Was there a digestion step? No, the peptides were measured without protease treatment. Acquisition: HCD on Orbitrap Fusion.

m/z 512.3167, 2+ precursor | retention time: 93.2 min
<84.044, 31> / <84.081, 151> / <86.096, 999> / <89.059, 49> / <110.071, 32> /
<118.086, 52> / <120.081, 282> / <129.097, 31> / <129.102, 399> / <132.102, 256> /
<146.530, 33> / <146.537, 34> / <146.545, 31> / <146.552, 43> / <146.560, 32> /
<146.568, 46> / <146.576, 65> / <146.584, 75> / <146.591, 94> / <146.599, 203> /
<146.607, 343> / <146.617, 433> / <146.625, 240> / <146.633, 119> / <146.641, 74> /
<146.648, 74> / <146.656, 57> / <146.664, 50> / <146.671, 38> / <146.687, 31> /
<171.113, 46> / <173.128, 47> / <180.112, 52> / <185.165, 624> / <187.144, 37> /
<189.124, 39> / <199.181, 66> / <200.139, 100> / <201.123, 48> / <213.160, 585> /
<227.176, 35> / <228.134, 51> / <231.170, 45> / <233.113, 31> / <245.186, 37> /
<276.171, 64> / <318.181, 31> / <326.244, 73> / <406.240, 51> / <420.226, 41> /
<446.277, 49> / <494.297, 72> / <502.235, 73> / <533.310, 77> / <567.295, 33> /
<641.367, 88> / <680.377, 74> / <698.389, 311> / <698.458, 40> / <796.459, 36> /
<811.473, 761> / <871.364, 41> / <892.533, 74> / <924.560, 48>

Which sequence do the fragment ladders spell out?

Precursor m/z 512.3167, charge 2+, neutral mass 1022.619 Da.

From a start of water plus a proton (19.018), the y ions read from the C-terminal end:
y1 132.102: +113.084 = L/I
y ion 494.297: +362.195 = residues left unassigned
y ion 641.367: +147.070 = F
y ion 698.389: +57.022 = G
y ion 811.473: +113.084 = L/I
y ion 924.560: +113.087 = L/I
Step from the final y ion to the whole peptide (MH+): 99.07 = V

b fragments, read from the N-terminus, starting with one proton (1.007):
b2 213.160: +212.153 = a gap consistent with L/I + V
b3 326.244: +113.084 = L/I
b ion 892.533: +566.289 = residues left unassigned
Going from the last b ion to the whole peptide (MH+ minus water): 113.08 = L/I

Reading, N- to C-terminus: VLLGF[gap 362.195]L (unresolved stretches are given as masses). L is written for L/I.

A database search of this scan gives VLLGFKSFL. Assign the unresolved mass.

362.195 = KSF (calculated 362.195)
The peptide's calculated mass is 1022.616 Da.

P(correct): 0.99
Ions assigned: 132.102 is y1; 494.297 is y4; 641.367 is y5; 698.389 is y6; 811.473 is y7; 406.240 is y7++; 924.560 is y8; 213.160 is b2; 326.244 is b3; 892.533 is b8; 680.377 is y6-H2O; 185.165 is a2; 171.113 is int. LG; 199.181 is int. LL-CO; 227.176 is int. LL; 276.171 is int. FK; 318.181 is int. LGF; 420.226 is int. GFKS; 446.277 is int. LGFK; 84.081 is Imm-K-NH3; 86.096 is Imm-L/I; 120.081 is Imm-F